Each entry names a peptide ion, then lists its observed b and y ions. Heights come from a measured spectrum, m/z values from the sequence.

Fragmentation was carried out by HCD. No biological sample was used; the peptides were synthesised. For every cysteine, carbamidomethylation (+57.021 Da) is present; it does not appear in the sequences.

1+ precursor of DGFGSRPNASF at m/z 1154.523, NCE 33
320.124 3 b3
377.146 2 b4
535.251 28 y5
620.279 24 b6
691.352 2 y6
831.374 4 b8
902.411 2 b9
982.474 2 y9
989.444 5 b10
1039.496 100 y10

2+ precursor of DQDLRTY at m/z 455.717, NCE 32
182.081 14 y1
244.093 18 b2
283.129 15 y2
359.120 6 b3
439.230 29 y3
552.314 74 y4
628.305 3 b5
667.341 100 y5
729.353 1 b6

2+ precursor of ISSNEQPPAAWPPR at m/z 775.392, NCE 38
175.119 42 y1
201.123 9 b2
272.172 5 y2
369.224 43 y3
446.245 11 y8^2
555.304 8 y4
626.341 6 y5
697.378 12 y6
794.431 21 y7
891.484 100 y8
1019.542 10 y9

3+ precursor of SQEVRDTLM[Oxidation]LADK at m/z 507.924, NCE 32
147.113 31 y1
216.098 46 b2
262.140 31 y2
297.152 3 y5^2
333.177 24 y3
345.140 5 b3
404.218 1 y7^2
408.696 1 b7^2
446.261 21 y4
465.238 10 b8^2
539.782 9 y9^2
589.316 36 y10^2
593.296 19 y5
595.298 2 b10^2
600.310 3 b5
630.816 1 b11^2
653.837 100 y11^2
706.380 3 y6
717.867 9 y12^2
807.428 3 y7
816.385 9 b7
929.469 5 b8
1076.504 2 b9

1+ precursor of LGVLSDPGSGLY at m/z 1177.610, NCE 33
171.113 1 b2
270.181 13 b3
383.265 3 b4
439.219 2 y4
470.297 1 b5
496.240 1 y5
585.324 7 b6
593.293 100 y6
708.320 6 y7
739.398 2 b8
826.430 4 b9
883.452 6 b10
996.536 4 b11